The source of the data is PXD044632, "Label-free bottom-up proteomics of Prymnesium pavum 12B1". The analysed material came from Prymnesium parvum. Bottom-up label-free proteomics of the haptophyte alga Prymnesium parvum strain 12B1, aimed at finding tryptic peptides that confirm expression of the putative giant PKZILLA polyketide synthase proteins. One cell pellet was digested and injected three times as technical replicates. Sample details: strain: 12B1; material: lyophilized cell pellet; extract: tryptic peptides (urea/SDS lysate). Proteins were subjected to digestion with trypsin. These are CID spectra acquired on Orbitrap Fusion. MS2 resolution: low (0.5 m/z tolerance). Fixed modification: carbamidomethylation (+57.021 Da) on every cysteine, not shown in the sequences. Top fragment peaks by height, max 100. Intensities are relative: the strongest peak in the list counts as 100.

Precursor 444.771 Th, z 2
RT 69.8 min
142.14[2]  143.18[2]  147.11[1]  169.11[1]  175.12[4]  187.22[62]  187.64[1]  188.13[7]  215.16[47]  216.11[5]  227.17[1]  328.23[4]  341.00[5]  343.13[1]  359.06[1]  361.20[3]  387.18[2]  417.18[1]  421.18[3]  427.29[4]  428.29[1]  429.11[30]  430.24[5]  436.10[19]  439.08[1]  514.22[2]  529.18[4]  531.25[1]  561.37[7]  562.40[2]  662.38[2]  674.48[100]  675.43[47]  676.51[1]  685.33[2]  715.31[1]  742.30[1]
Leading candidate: TIIDSVIK - very likely, 95%
Theoretical neutral mass: 887.5328 Da; Matched intensity: 75%; Organism: Prymnesium parvum
Marked peaks: 187.22 [a2], 215.16 [b2], 328.23 [b3], 436.10 [prec-H2O^2], 561.37 [y5], 562.40 [y5+i], 674.48 [y6], 675.43 [y6+i]